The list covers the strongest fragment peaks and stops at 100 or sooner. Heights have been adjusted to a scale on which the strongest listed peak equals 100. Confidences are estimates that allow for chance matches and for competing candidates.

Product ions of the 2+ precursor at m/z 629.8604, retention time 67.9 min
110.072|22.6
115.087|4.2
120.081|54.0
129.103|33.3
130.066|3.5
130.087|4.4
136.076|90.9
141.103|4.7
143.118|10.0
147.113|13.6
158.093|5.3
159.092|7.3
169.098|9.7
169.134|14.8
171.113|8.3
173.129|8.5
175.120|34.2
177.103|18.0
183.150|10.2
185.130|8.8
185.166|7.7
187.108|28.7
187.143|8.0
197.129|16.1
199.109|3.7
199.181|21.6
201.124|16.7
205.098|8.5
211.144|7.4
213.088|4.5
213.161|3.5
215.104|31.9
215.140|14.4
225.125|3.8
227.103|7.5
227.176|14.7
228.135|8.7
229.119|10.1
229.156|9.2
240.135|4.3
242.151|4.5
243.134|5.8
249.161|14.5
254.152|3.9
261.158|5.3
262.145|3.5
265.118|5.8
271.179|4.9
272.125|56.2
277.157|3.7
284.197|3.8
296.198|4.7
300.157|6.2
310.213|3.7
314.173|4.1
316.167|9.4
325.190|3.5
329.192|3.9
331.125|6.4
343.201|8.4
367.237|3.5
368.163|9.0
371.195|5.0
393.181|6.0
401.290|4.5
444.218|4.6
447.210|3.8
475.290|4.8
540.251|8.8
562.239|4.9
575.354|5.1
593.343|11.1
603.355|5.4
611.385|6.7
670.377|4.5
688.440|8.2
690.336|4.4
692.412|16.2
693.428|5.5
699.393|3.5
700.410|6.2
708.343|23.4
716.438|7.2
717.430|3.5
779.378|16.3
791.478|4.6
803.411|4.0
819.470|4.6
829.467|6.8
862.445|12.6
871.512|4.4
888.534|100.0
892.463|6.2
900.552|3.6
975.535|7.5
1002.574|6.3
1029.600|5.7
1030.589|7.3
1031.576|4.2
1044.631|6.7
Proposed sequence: DVGVPVVAFSLR 99%
Modified residues: none | Molecular formula: C58H95N15O16 | Monoisotopic mass: 1257.7081 Da | Mass error: -1.5 ppm | Matched intensity: 34% | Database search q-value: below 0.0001 | Neutral mass: 1257.706 Da
Explained peaks:
120.081: imm F
158.093: y1-NH3
175.120: y1
187.108: a2
215.104: b2
254.152: internal-GVP
271.179: y2-NH3
272.125: b3
296.198: internal-VPV
343.201: a4
367.237: internal-PVVA
371.195: b4
593.343: y5
692.412: y6
791.478: y7
871.512: y8-NH3
888.534: y8
1044.631: y10

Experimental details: Proteins were subjected to digestion with trypsin. Acquired with HCD fragmentation.